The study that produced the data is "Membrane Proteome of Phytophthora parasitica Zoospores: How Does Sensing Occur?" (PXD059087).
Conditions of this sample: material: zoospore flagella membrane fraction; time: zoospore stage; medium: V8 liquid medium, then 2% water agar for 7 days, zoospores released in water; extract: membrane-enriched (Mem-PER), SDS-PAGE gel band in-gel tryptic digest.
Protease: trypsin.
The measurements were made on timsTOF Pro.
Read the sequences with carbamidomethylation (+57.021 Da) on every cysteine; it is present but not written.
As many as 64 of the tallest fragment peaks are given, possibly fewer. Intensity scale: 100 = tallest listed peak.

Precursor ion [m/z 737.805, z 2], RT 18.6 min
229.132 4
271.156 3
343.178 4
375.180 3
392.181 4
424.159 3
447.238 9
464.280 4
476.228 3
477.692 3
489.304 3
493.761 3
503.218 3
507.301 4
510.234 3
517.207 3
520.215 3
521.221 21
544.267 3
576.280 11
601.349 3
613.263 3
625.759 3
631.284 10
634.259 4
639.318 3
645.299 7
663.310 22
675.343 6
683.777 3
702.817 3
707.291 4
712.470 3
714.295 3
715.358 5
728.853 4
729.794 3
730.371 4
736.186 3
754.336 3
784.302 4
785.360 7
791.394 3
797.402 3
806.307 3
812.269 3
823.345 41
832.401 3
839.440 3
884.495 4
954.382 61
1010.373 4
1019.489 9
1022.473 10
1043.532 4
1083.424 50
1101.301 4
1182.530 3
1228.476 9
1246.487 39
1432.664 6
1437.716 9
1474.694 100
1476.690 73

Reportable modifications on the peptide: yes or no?
No, none.

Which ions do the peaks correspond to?
447.238: y4, 576.280: y5, 663.310: y6, 823.345: y7, 954.382: y8, 477.692: y8^2+, 1083.424: y9, 1246.487: y10, 392.181: b3, 521.221: b4, 645.299: y6-H2O, 806.307: y7-NH3, 1228.476: y10-H2O, 503.218: b4-H2O, 634.259: b5-H2O, 1010.373: b8-H2O, 424.159: int YEM

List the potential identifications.
DLYEMCSEGNTR [very high, 99%]

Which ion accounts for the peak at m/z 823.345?
It is y7 at m/z 823.345: the last 7 residues (CSEGNTR), charge 1+.